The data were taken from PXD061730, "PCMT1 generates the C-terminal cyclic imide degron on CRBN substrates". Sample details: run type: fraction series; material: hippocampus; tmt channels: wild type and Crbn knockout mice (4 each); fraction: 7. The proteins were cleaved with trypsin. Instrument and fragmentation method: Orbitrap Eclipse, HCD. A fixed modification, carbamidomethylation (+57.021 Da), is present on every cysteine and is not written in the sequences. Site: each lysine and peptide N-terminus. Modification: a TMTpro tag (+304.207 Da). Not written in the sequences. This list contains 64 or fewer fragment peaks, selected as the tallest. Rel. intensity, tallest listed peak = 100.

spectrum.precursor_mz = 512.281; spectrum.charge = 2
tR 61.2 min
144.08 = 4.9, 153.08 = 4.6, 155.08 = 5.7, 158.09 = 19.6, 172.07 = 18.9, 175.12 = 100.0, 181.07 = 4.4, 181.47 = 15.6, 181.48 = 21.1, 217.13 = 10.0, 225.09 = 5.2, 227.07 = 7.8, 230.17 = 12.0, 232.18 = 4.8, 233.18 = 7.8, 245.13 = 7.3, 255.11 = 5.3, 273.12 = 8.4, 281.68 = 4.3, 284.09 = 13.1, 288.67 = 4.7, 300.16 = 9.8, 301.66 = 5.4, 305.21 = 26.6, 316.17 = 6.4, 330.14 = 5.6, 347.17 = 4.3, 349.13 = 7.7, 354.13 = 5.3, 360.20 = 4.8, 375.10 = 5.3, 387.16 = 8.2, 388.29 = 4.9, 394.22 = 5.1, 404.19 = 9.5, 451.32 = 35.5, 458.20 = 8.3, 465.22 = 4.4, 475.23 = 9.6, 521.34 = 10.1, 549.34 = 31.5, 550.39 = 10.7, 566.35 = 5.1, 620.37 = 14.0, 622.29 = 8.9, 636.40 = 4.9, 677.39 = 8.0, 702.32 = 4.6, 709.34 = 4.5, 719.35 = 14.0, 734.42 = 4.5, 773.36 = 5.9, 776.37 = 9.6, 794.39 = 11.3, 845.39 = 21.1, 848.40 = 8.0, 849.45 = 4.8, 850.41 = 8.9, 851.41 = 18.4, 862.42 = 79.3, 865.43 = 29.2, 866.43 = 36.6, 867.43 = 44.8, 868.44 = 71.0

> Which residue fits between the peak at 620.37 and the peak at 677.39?
Spacing 57.02 -> glycine (G), residue mass 57.02.

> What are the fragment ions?
ion	m/z
y1-NH3	158.09
y1	175.12
y2-NH3	273.12
cleaved tag	305.21
y3-NH3	330.14
y3	347.17
y4-NH3	387.16
y4	404.19
y5-NH3	458.20
y5	475.23
a2	521.34
b2	549.34
b3	620.37
y6	622.29
b4	677.39
b5	734.42
b6	849.45

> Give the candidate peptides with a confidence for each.
PFAGGDR, firm

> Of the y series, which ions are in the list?
y1, y3, y4, y5 and y6.